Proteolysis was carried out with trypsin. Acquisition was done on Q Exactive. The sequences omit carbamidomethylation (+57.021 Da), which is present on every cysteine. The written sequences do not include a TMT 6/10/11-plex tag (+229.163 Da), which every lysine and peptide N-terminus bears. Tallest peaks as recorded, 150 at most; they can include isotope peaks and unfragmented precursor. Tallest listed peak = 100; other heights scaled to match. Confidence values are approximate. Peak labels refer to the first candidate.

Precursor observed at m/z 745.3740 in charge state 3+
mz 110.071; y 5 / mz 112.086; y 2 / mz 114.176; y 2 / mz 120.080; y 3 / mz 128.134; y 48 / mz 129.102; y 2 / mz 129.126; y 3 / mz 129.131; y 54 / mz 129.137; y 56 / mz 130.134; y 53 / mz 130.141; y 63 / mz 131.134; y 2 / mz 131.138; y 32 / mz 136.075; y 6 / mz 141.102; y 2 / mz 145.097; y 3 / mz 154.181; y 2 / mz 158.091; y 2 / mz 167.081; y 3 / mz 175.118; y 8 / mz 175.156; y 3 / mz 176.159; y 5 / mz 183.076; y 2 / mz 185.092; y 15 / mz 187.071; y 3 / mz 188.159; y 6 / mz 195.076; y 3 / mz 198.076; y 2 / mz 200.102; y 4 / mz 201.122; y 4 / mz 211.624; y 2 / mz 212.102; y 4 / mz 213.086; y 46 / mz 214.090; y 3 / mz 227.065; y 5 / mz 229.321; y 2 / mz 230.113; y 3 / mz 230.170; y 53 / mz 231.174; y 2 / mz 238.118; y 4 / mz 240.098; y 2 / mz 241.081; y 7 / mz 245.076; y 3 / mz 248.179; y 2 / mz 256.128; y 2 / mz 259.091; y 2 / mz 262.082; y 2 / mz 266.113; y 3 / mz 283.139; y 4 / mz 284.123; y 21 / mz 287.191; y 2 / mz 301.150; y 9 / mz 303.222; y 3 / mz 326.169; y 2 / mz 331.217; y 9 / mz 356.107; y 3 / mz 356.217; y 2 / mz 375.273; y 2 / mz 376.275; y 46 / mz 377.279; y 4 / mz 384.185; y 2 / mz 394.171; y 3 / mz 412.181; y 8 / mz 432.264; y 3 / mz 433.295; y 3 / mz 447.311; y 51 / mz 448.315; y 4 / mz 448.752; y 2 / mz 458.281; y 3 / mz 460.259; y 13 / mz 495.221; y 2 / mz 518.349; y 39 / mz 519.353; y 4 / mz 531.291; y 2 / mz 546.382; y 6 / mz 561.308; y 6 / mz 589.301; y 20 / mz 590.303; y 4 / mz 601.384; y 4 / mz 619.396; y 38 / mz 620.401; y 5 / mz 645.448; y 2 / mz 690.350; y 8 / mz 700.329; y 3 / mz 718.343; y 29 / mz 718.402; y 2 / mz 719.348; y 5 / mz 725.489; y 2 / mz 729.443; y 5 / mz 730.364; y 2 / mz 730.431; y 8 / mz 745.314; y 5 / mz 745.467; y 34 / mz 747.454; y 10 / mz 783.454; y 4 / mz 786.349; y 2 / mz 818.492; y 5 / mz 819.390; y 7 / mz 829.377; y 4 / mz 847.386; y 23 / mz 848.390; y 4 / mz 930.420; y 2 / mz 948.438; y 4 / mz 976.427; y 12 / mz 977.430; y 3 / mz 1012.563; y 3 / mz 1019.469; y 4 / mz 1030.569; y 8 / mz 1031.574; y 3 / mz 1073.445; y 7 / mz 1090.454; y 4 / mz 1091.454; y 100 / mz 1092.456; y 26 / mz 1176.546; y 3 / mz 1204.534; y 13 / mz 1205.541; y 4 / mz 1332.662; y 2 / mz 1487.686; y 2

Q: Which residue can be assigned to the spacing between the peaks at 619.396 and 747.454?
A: Delta = 128.058; match: glutamine (Q) (residue mass 128.059).

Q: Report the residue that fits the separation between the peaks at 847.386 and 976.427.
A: Delta = 129.041; match: glutamate (E) (residue mass 129.043).

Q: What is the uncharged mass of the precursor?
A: 2233.100 Da, found by subtracting 1.00728 from the m/z and multiplying the difference by 3.

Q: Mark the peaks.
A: tag reporter at 128.13; tag reporter at 129.13; tag reporter at 129.13; tag reporter at 129.14; tag reporter at 130.13; tag reporter at 130.14; tag reporter at 131.13; tag reporter at 131.14; internal PD-CO at 185.09; internal DA at 187.07; internal AQ at 200.10; internal QT-H2O at 212.10; internal PD at 213.09; internal PD M+1 at 214.09; internal ED-H2O at 227.07; internal QT at 230.11; cleaved tag at 230.17; cleaved tag M+1 at 231.17; internal EE-H2O at 241.08; internal ED at 245.08; internal EE at 259.09; internal AQT-H2O at 283.14; internal PDA at 284.12; internal AQT at 301.15; a1 at 303.22; internal DLP at 326.17; b1 at 331.22; y1 at 376.28; y1 M+1 at 377.28; internal PDAQ at 412.18; a2 at 432.26; y2 at 447.31; y2 M+1 at 448.32; b2 at 460.26; y3 at 518.35; y3 M+1 at 519.35; a3 at 561.31; b3 at 589.30; b3 M+1 at 590.30; y4-H2O at 601.38; y4 at 619.40; y4 M+1 at 620.40; a4 at 690.35; b4-H2O at 700.33; b4 at 718.34; b4 M+1 at 719.35; y5-H2O at 729.44; y5-NH3 at 730.43; y5 at 747.45; y6 at 818.49; a5 at 819.39; b5-H2O at 829.38; b5 at 847.39; b5 M+1 at 848.39; a6 at 948.44; b6 at 976.43; b6 M+1 at 977.43; y8-H2O at 1012.56; y8 at 1030.57; y8 M+1 at 1031.57; b7-H2O at 1073.45; b7 at 1091.45; b7 M+1 at 1092.46; a8 at 1176.55; b8 at 1204.53; b8 M+1 at 1205.54

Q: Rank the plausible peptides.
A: TEEEEEDLPDAQTAAK
ID confidence: 99%

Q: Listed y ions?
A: y1, y2, y3, y4, y5, y6 and y8.

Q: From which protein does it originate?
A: Regulator of G-protein signaling 10 (RGS10, O43665), residues 158 to 173.

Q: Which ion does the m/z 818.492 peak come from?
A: Identity of m/z 818.492: y6 - the last 6 residues (AQTAAK), charge 1+.

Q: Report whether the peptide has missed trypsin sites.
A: Missed sites: 0.